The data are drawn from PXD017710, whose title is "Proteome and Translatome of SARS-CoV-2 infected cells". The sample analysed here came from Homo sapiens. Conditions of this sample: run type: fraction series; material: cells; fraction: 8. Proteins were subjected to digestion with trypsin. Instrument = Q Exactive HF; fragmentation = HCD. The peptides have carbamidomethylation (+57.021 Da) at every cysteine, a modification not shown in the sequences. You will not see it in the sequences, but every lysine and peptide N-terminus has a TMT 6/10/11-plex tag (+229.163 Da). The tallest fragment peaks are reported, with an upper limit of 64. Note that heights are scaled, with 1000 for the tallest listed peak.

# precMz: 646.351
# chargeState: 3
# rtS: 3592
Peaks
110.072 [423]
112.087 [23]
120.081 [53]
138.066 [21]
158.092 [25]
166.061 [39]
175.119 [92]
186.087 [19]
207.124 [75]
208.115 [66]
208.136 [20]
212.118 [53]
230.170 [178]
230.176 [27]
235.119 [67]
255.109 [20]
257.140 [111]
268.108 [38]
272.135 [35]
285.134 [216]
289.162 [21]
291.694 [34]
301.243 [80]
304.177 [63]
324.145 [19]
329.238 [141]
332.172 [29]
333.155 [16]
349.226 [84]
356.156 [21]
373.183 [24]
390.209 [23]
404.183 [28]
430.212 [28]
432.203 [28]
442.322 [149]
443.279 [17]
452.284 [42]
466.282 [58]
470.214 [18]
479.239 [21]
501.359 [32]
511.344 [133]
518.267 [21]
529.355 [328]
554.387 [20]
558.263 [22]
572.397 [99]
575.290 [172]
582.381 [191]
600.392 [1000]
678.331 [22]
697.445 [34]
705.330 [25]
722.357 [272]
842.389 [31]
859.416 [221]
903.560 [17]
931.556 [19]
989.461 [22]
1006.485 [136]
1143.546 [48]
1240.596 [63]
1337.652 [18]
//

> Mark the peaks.
ion	m/z
imm(H)	110.072
imm(R-NH3)	112.087
imm(F)	120.081
y1-NH3	158.092
y1	175.119
internal-GQ	186.087
internal-PH-CO	207.124
whole tag	230.170
internal-PH	235.119
internal-HF-CO	257.140
y2-NH3	272.135
internal-HF	285.134
y2	289.162
a1	301.243
b1	329.238
internal-PPH	332.172
internal-FGQ	333.155
y3-NH3	373.183
y3	390.209
y7^2+	430.212
internal-FHF	432.203
b2	442.322
b7^2+	466.282
internal-HFGQ	470.214
internal-PPHF	479.239
a3	501.359
b3-H2O	511.344
y4	518.267
b3	529.355
y5-NH3	558.263
a4	572.397
y5	575.290
b4-H2O	582.381
b4	600.392
b5	697.445
y6-NH3	705.330
y6	722.357
y7-NH3	842.389
y7	859.416
a7	903.560
b7	931.556
y8-NH3	989.461
y8	1006.485
y9	1143.546
y10	1240.596
y11	1337.652

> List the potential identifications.
VLSAPPHFHFGQTNR (99%)

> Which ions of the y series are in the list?
y1, y2, y3, y4, y5, y6, y7, y8, y9, y10 and y11.

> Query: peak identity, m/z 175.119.
Ion: y1. m/z: 175.119. Corresponds to the last residue (R), charge 1+.

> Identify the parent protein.
Elongation factor 1-gamma (EEF1G, P26641), residues 31 to 45.

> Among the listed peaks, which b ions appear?
b1, b2, b3, b4, b5 and b7.